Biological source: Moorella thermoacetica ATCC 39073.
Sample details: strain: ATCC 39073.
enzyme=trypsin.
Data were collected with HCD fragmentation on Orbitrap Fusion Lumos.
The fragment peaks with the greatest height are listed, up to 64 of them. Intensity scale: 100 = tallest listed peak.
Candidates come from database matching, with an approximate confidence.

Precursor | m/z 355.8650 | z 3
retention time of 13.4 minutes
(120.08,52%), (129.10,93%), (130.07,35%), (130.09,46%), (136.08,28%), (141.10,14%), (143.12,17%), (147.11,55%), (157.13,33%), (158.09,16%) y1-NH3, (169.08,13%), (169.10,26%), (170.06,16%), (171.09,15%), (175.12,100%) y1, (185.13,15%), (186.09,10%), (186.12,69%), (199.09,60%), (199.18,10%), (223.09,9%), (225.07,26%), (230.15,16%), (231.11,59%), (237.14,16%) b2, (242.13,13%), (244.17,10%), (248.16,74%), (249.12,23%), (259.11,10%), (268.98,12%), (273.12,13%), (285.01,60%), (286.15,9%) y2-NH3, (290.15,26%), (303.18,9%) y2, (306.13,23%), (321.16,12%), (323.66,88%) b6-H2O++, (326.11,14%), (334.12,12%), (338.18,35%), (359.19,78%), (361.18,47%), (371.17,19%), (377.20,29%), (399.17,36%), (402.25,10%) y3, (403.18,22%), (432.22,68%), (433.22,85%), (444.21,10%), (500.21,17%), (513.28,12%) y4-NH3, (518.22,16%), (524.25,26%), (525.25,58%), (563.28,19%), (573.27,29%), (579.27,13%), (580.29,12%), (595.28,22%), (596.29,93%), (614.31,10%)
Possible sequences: {"VHGELQVQR": "90%"}
Error: +0.4 ppm | Share of listed intensity explained: 13% | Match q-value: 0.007 | Precursor neutral mass: 1064.573 Da